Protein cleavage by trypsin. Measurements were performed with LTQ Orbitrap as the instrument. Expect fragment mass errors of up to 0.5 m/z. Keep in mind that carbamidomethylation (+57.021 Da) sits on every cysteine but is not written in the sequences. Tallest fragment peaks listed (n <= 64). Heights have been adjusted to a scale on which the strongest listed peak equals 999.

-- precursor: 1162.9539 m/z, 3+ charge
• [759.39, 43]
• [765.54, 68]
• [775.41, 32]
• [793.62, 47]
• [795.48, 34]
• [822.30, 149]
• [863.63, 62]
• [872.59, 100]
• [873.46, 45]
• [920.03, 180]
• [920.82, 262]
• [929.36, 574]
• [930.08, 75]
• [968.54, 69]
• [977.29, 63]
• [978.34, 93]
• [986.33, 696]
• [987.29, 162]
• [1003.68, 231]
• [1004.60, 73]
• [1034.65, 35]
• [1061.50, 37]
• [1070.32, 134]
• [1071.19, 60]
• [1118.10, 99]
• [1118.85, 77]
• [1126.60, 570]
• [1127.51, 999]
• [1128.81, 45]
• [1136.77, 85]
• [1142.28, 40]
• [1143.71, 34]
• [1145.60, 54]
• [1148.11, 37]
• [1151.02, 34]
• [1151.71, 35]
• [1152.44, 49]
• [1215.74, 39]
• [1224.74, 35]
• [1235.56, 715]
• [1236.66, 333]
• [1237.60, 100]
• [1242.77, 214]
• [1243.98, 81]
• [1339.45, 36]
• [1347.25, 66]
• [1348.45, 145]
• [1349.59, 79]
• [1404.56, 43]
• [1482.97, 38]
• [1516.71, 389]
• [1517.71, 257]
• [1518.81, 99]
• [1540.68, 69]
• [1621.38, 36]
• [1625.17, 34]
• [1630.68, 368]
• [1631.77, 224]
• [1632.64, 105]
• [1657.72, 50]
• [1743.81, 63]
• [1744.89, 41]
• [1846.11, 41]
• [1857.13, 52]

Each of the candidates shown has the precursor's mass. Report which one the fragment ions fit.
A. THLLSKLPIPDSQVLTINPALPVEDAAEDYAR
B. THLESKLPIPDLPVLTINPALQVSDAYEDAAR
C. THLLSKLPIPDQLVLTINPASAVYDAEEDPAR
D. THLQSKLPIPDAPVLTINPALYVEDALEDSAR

Answer: A, THLLSKLPIPDSQVLTINPALPVEDAAEDYAR. Matched b and y ions stand at 25 for A, 8 for B, 11 for C and 4 for D.

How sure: 99%
Matched peaks: 775.41 = b7-H2O+ | 793.62 = b7+ | 795.48 = y7+ | 822.30 = b15++ | 920.03 = b17-H2O++ | 929.36 = b17++ | 986.33 = b18++ | 1003.68 = b9+ | 1004.60 = b9+ 13C | 1034.65 = b19++ | 1070.32 = b20++ | 1118.10 = b21-NH3++ or b21-H2O++ | 1126.60 = b21++ | 1136.77 = y21++ | 1215.74 = b11+ | 1224.74 = b23++ | 1235.56 = y11+ | 1236.66 = y11+ 13C | 1242.77 = y23++ | 1348.45 = y12+ | 1349.59 = y12+ 13C | 1404.56 = y26++ | 1516.71 = y14+ | 1517.71 = y14+ 13C | 1621.38 = b30++ | 1630.68 = y15+ | 1631.77 = y15+ 13C | 1743.81 = y16+ | 1744.89 = y16+ 13C | 1857.13 = b17+